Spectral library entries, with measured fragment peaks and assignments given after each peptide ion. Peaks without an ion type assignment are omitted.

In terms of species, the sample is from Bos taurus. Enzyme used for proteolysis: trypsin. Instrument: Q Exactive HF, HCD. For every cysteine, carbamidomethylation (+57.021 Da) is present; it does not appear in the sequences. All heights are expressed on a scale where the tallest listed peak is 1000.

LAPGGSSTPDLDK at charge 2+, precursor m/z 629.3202
147.113:67 <y1>
157.133:35 <a2>
212.103:24 <int. PGG>
375.224:46 <y3>
528.251:66 <y11-H2O++>
537.260:1000 <y11++>
587.301:80 <y5>
620.319:31 <parent-H2O++>
775.382:56 <y7>
862.412:38 <y8>
919.434:91 <y9>
976.454:218 <y10>
1073.501:49 <y11>
Confidence in the match: almost certain, 99%